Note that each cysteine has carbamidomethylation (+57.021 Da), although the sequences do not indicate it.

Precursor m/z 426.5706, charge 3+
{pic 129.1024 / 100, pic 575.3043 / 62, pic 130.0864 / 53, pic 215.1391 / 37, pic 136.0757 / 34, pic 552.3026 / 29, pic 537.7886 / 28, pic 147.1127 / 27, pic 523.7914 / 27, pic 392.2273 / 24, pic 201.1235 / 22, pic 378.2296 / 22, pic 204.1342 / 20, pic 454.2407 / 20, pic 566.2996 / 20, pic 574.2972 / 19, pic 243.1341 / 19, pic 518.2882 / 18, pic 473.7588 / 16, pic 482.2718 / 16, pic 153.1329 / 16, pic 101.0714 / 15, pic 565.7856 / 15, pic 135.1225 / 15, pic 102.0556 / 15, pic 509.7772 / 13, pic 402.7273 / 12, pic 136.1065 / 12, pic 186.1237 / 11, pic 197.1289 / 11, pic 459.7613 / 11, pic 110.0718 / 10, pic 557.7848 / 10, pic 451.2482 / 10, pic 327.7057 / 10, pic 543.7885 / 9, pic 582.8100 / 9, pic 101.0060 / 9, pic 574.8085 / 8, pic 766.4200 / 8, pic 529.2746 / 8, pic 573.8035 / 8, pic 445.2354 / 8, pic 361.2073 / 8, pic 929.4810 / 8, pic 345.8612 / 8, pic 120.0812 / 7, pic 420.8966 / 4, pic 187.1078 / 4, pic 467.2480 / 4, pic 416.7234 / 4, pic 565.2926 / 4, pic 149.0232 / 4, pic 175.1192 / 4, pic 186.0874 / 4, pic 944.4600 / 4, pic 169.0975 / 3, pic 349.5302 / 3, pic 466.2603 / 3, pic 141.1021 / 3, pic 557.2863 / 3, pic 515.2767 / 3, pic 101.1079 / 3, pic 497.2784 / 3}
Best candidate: LEVRREYQGK
Estimated probability: 99%
Precursor error: +0.9 ppm
Intensity explained: 58%
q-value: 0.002
From protein: Mucin-2 (Fcgbpl1, E9PVG8)
Taxon: Mus musculus
Precursor neutral mass: 1276.690 Da
Order not shown by the fragments: V3-R5
Assignments:
y1-H2O 129.1024
y1-NH3 130.0864
a2 215.1391
imm(Y) 136.0757
b8++ 537.7886
y1 147.1127
b6++ 392.2273
y2 204.1342
b9++ 566.2996
y9-NH3++ 574.2972
b2 243.1341
y8++ 518.2882
b7++ 473.7588
imm(Q) 101.0714
imm(E) 102.0556
y8-NH3++ 509.7772
y2-H2O 186.1237
b9-NH3++ 557.7848
b5++ 327.7057
y9++ 582.8100
b6-NH3 766.4200
b8-NH3++ 529.2746
y9-H2O++ 573.8035
b7-NH3 929.4810
y8+++ 345.8612
prec-NH3+++ 420.8966
y2-NH3 187.1078
int(QG) 186.0874
imm(K) 101.1079

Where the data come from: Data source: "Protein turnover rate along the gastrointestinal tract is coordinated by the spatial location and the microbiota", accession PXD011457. Derived from Mus musculus. Sample details: treatment: germ-free. Digestion enzyme: trypsin. Fragmented using HCD.